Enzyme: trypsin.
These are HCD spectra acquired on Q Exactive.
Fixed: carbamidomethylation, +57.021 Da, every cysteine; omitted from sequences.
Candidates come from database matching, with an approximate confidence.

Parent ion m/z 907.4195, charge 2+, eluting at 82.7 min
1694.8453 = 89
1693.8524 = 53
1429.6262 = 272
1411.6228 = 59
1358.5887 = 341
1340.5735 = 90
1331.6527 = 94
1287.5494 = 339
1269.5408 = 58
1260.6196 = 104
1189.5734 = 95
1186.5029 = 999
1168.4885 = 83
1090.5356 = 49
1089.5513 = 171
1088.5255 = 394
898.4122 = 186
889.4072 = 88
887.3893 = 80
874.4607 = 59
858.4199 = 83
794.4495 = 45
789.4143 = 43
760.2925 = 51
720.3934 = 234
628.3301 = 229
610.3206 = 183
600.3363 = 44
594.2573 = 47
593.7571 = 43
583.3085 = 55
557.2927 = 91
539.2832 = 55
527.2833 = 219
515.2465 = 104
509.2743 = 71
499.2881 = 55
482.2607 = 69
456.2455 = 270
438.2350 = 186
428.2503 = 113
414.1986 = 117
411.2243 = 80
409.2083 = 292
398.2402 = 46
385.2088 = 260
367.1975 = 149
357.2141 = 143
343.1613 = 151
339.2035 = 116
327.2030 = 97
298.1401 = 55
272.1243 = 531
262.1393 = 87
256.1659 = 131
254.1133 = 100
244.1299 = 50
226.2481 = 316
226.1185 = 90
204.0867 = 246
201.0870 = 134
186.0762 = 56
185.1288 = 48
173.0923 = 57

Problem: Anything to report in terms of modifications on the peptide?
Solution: Yes. Reportable: phosphorylation on S11.

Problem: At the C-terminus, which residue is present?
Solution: Residue: lysine (K).

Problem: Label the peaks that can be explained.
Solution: 262.1393 y2 | 409.2083 y3 | 720.3934 y6 | 887.3893 y7 | 1186.5029 y10 | 593.7571 y10++ | 1287.5494 y11 | 1358.5887 y12 | 1429.6262 y13 | 201.0870 b2 | 272.1243 b3 | 385.2088 b4 | 456.2455 b5 | 527.2833 b6 | 628.3301 b7 | 789.4143 y7-H3PO4 | 1088.5255 y10-H3PO4 | 1168.4885 y10-H2O | 1189.5734 y11-H3PO4 | 1269.5408 y11-H2O | 1260.6196 y12-H3PO4 | 1340.5735 y12-H2O | 1331.6527 y13-H3PO4 | 1411.6228 y13-H2O | 254.1133 b3-H2O | 367.1975 b4-H2O | 438.2350 b5-H2O | 509.2743 b6-H2O | 610.3206 b7-H2O | 173.0923 a2 | 244.1299 a3 | 357.2141 a4 | 428.2503 a5 | 499.2881 a6 | 600.3363 a7 | 898.4122 prec-H2O++ | 185.1288 internal-AL | 256.1659 internal-AAL | 327.2030 internal-AALA | 594.2573 y10++ iso1

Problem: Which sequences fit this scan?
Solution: EAALAATPSDS[Phospho]PTIFDK, almost certain, 98%